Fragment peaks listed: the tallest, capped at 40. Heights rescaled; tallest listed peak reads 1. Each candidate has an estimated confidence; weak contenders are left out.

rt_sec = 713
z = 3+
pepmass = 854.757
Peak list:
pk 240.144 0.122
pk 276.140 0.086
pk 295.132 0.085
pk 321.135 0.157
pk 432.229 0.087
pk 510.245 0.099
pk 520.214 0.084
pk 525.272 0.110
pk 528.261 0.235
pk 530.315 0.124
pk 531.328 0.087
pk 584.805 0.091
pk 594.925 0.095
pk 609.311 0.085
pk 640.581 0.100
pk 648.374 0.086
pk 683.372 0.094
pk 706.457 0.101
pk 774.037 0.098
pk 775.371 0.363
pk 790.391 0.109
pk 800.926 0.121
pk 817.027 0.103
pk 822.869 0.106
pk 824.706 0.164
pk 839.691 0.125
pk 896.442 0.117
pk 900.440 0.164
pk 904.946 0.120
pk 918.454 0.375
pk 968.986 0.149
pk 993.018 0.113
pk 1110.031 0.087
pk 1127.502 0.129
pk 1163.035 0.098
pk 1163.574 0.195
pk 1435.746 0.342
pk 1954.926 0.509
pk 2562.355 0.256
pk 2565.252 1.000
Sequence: [Gln->pyro-Glu]-QKPDGVFQEDAPVIHQEMIGGQR
Probability correct: 90%
Mods: cyclisation to pyroglutamate on the N-terminus; Elemental formula: C111H172N32O36S; Monoisotopic mass: 2561.2333 Da; Bonds covered: 6 of 22; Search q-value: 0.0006; Order not fixed by the main ion series: Q1-V6, F7-D10, A11-V13, E17-R23
Peak annotations: 432.229 = int GVFQ, 528.261 = y9++, 584.805 = y10++, 790.391 = y7, 900.440 = y8-H2O, 918.454 = y8, 968.986 = y17-H2O++, 1127.502 = b10, 1435.746 = y13, 1954.926 = y17

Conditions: The proteins were cleaved with trypsin.